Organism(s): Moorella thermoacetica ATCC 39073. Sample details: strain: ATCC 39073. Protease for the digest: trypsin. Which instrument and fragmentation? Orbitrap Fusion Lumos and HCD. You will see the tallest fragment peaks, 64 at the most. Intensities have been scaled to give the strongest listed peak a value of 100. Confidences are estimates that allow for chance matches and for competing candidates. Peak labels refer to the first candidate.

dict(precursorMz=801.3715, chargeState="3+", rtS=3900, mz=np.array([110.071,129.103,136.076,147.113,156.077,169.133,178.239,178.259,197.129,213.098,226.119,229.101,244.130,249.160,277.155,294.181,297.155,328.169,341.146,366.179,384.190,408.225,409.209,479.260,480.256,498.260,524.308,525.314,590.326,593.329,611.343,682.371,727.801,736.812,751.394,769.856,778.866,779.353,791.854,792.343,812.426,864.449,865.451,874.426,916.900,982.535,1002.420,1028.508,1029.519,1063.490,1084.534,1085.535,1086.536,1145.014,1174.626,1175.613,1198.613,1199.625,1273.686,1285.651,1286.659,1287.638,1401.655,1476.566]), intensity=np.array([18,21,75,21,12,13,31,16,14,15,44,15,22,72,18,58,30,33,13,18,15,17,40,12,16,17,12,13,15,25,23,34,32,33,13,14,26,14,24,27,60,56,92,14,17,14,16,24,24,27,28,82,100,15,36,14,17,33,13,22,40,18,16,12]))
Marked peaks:
ion	m/z
y1	147.113
y2	294.181
y3	409.209
y11	1401.655
y12++	769.856
y17++	1063.490
y18++	1145.014
b2	277.155
y1-H2O	129.103
a2	249.160
Imm-H	110.071
Imm-Y	136.076
Possible peptides:
1. IYTDEELHNYSEEELKN[Deamidated]FK	55%
2. IYTDEELHN[Deamidated]YSEEELKNFK	30%
The fragments leave the site open.
Neutral mass: 2401.093 Da